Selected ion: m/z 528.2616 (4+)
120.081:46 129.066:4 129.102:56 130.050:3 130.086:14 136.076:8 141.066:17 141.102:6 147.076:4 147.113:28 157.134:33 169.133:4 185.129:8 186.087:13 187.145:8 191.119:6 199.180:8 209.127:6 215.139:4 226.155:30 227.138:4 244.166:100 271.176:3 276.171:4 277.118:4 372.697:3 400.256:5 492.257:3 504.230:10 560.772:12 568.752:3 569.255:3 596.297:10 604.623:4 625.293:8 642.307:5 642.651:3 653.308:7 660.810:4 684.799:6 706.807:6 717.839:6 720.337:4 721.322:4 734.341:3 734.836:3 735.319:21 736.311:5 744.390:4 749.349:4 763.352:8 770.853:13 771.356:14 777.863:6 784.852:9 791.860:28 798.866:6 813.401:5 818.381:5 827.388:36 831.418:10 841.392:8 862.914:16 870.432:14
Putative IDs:
1. GGALTGREERYDEFEGVPK (prob. 99%)
Calculated monoisotopic mass: 2109.0127 Da; Precursor mass error: +2.2 ppm; Matched intensity: 49%; Bond coverage: 9 of 18; Protein: Allergen (AA0117_g257, A0A177DTM5); Protein positions: 184-202; Neutral mass: 2109.017 Da; Order not fixed by the main ion series: G1-A3, T5-G6, E8-D12, F14-E15, G16-V17
Fragment matches:
120.081 Imm-F
129.102 y1-H2O
130.086 y1-NH3
136.076 Imm-Y
147.113 y1
186.087 b3
226.155 y2-H2O
227.138 y2-NH3
244.166 y2
400.256 y4
604.623 y15+++
653.308 b12++
717.839 b13++
749.349 y12++
818.381 y13-H2O++
827.388 y13++

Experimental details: Sample details: organism: Alternaria alternata; material: resting conidia. The peptides result from digestion with trypsin. The experiment used Q Exactive as its mass spectrometer.